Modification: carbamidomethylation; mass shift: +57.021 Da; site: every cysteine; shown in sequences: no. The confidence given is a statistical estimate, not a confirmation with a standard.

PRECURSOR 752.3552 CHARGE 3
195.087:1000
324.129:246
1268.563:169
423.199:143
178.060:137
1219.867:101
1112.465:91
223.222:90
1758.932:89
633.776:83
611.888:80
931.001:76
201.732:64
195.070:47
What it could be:
1) GHEVIVTHNGVECLEEYNR [0.90]
Monoisotopic mass: 2254.0437 Da
Bond coverage: 5 of 18
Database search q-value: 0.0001
Protein match: Putative signal transduction response regulator, receiver domain (NVIE_015260, A0A060HRE3)
Stretches of unproven order: G1-H2, I5-N9, G10-V11, E12-R19
Assignments:
y(8)+: 1112.465
y(10)+: 1268.563
b(2)+: 195.087
b(3)+: 324.129
b(4)+: 423.199

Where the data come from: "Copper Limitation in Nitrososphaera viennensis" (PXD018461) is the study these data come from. Sample species: Nitrososphaera viennensis EN76. Experimental condition: strain: EN76; material: cells; treatment: copper limitation (TETA chelator); time: 13 days; extract: TRIzol protein extract. Digestion: trypsin. The mass spectrometer was Q Exactive Plus. Note that fragments of known charge are reported as if singly charged.